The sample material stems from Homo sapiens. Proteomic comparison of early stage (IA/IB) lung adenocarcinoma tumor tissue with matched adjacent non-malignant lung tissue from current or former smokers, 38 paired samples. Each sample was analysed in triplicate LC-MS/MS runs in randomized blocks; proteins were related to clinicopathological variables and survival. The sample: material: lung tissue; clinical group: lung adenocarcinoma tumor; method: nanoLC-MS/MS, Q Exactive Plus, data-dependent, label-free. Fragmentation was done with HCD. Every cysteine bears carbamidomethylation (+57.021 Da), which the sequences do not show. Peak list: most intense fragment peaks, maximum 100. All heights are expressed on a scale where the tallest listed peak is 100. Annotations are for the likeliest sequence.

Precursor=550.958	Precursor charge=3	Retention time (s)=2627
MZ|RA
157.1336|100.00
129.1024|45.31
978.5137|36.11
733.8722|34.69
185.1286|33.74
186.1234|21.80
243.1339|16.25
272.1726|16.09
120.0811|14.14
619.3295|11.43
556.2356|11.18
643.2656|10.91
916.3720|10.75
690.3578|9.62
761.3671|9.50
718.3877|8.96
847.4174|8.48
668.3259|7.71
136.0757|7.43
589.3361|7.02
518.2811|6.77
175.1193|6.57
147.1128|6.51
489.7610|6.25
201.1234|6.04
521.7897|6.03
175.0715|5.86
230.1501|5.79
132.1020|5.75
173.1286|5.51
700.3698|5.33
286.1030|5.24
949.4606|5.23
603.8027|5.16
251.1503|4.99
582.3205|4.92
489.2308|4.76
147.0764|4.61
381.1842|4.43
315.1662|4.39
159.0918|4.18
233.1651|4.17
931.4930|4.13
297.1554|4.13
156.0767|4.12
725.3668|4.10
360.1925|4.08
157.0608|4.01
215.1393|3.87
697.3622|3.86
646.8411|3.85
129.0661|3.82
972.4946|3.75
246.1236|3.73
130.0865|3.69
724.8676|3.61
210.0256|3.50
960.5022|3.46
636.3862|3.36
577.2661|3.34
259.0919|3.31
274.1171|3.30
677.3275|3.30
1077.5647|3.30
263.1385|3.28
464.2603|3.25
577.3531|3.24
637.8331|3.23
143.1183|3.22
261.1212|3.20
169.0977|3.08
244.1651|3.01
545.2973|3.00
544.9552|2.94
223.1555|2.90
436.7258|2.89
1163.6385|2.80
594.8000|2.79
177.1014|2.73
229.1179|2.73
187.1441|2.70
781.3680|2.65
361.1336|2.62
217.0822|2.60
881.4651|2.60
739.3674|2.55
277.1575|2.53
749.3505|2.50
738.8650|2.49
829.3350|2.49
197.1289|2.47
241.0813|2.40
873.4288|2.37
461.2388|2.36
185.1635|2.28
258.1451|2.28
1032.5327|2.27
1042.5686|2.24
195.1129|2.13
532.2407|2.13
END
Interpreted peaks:
132.1020,y1 +L
518.2811,y4 +KEE
619.3295,y5 +T
881.4651,y7 +YV
978.5137,y8 +P
489.7610,y8²⁺
1163.6385,y10 +GK
582.3205,y10²⁺
646.8411,y11²⁺ +E
690.3578,y12²⁺ +S
733.8722,y13²⁺ +S
185.1286,b2 +AL
1032.5327,b10
243.1339,y2-H2O
960.5022,y8-H2O
545.2973,y9-NH3²⁺
637.8331,y11-H2O²⁺
724.8676,y13-H2O²⁺
725.3668,y13-NH3²⁺
157.1336,a2
244.1651,a3
544.9552,p-H2O³⁺
147.0764,internal-SS-CO
157.0608,internal-SS-H2O
173.1286,internal-LS-CO
175.0715,internal-SS
186.1234,internal-GK
201.1234,internal-LS
217.0822,internal-SE
230.1501,internal-TK
241.0813,internal-EE-H2O
258.1451,internal-KE
259.0919,internal-EE
261.1212,internal-PY
263.1385,internal-YV
297.1554,internal-EGK-H2O
315.1662,internal-EGK
360.1925,internal-PYV
361.1336,internal-SSEG
461.2388,internal-PYVT
589.3361,internal-PYVTK
136.0757,imm Y
Candidates:
- ALSSEGKPYVTKEEL	almost certain
Monoisotopic mass: 1649.8512 Da; Explained intensity: 56%; Bonds covered: 9 of 14; Neutral mass: 1649.852 Da; Residues whose order the peaks leave open: A1-L2, G6-K7, Y9-V10, K12-E14